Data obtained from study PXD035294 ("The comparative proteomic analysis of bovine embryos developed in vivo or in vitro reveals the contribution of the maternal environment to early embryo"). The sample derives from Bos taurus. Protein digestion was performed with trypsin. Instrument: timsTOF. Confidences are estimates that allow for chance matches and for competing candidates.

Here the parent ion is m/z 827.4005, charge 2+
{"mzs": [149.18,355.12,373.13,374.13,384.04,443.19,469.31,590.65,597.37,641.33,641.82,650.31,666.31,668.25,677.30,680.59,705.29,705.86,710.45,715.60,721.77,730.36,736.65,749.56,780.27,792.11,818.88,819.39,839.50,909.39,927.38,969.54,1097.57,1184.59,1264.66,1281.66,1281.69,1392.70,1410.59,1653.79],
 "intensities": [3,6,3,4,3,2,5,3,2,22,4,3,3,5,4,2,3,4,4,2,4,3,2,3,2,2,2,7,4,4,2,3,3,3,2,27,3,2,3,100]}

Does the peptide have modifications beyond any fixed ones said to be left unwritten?
No.

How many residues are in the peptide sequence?
Peptide length = 15 residues.

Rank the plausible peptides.
NEEPSEEELGAPKPK 99%

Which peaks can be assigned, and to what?
469.31 [y(4)+], 597.37 [y(6)+], 710.45 [y(7)+], 839.50 [y(8)+], 1097.57 [y(10)+], 1184.59 [y(11)+], 1281.66 [y(12)+], 641.33 [y(12)++], 705.86 [y(13)++], 373.13 [b(3)+], 1264.66 [y(12)-NH3+], 1392.70 [y(13)-H2O+], 355.12 [b(3)-H2O+], 668.25 [b(6)-H2O+], 818.88 [precursor-NH3++], 1653.79 [precursor+]